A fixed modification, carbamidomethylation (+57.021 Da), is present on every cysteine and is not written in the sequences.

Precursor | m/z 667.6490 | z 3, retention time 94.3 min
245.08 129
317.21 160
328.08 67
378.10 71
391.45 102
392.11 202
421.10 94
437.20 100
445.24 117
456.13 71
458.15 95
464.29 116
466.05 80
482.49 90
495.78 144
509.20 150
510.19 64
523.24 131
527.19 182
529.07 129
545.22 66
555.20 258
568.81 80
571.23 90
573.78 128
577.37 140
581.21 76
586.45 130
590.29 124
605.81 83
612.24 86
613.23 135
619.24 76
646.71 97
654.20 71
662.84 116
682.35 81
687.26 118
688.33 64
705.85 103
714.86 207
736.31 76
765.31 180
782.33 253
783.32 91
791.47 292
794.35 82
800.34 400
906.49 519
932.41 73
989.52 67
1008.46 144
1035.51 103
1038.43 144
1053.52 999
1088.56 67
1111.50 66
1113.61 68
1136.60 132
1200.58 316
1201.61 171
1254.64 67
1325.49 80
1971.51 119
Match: EDNDVNLFM(+15.99)DDVIFGLK picked at isotope +1 - probable
Modifications: oxidation on M9
Chemical formula: C88H134N20O31S
Monoisotopic mass: 1998.9245 Da
Intensity explained: 48%
Bonds covered: 9 of 16
Precursor neutral mass: 1999.925 Da (M+1 peak)
Ion assignments:
m/z 245.08: b2
m/z 317.21: y3
m/z 378.10: int M(+15.99)DD
m/z 445.24: y8-NH3++
m/z 456.13: b4-H2O
m/z 464.29: y4
m/z 555.20: b5-H2O
m/z 577.37: y5
m/z 687.26: b6
m/z 705.85: y12-NH3++
m/z 782.33: b7-H2O
m/z 783.32: b7-NH3
m/z 791.47: y7
m/z 800.34: b7
m/z 906.49: y8
m/z 1035.51: y9-H2O
m/z 1053.52: y9
m/z 1136.60: y10-CH4SO
m/z 1200.58: y10

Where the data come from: Peptides were produced with trypsin as the protease. The peptides were measured on timsTOF Pro.